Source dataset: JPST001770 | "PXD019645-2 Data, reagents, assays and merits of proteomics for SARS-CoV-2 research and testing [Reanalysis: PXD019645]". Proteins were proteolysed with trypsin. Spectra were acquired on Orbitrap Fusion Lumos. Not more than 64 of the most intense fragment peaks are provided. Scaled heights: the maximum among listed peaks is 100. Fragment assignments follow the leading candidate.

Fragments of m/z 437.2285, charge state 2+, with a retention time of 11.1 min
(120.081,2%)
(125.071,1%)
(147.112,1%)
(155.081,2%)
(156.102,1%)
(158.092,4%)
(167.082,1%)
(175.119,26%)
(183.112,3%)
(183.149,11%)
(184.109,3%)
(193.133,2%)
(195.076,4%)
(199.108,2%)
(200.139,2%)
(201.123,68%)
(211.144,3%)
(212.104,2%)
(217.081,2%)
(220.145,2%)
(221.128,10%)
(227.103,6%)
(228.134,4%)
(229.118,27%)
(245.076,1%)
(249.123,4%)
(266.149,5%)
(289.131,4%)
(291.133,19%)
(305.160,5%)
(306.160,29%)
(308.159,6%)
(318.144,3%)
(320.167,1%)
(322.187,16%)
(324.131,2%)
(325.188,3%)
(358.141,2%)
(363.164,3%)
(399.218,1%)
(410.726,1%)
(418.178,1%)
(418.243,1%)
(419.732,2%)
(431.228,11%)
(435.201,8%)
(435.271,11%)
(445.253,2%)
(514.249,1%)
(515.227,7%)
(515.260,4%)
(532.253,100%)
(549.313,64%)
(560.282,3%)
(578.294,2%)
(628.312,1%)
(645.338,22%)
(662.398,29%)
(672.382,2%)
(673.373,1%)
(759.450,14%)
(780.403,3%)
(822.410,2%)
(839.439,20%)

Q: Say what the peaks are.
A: 175.119 -> y1; 306.160 -> y2; 435.201 -> y3; 532.253 -> y4; 645.338 -> y5; 229.118 -> b2; 158.092 -> y1-17; 289.131 -> y2-17; 418.178 -> y3-17; 514.249 -> y4-18; 515.227 -> y4-17; 628.312 -> y5-17; 201.123 -> a2; 183.149 -> int LP-28; 199.108 -> int PE-28; 211.144 -> int LP; 227.103 -> int PE; 358.141 -> int PEM

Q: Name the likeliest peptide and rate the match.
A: DLLPEMR
Match confidence: firm
Apparently also in the isolation window: NPLNLFR, charge 2, m/z 437.25; its peaks: 212.104 -> b2; 322.187 -> y2; 325.188 -> b3; 435.271 -> y3; 549.313 -> y4; 662.398 -> y5; 759.450 -> y6